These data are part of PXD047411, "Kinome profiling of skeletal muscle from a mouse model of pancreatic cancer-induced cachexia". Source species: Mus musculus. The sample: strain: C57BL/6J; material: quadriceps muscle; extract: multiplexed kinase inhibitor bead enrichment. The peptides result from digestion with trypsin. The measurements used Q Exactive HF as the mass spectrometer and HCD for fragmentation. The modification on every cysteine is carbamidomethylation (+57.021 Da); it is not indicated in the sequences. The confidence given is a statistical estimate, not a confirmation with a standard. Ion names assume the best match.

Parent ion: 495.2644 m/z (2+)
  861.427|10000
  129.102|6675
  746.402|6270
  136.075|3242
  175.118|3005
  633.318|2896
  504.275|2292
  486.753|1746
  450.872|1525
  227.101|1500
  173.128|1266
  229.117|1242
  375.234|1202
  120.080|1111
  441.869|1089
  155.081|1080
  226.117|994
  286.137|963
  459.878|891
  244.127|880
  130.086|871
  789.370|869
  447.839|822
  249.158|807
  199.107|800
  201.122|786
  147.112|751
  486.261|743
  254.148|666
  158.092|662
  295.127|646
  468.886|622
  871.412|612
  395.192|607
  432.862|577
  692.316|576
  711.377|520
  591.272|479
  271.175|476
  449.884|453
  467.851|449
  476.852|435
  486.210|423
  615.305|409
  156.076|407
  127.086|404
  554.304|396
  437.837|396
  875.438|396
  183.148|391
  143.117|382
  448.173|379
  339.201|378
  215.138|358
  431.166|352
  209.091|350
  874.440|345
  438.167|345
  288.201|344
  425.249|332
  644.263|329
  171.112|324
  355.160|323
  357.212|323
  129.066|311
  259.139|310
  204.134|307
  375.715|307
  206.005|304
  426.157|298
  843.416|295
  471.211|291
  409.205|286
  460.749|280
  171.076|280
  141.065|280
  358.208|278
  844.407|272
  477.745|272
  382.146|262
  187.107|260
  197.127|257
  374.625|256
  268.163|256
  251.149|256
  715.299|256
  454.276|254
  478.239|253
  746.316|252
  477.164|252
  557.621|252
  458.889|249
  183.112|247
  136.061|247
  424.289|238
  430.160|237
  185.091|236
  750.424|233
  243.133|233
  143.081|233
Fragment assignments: y7 (861.43), y6 (746.40), y1 (175.12), y5 (633.32), y4 (504.28), precursor-NH3++ (486.75), b2-NH3 (227.10), int SI-CO (173.13), int DL (229.12), y3 (375.23), b2-H2O (226.12), b2 (244.13), int SI (201.12), y1-NH3 (158.09), y2-NH3 (271.18), b3-H2O (339.20), int LE-CO (215.14), y2 (288.20), b3 (357.21), y7-H2O (843.42), y3-NH3 (358.21), y7-NH3 (844.41), int SI-H2O (183.11), int LE (243.13)
Proposed peptides:
  KDLEESIR, 0.99
Mods: none | Calculated mass: 988.5189 Da | Intensity explained: 46% | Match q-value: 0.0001 | Neutral mass: 988.514 Da | Order not shown by the fragments: none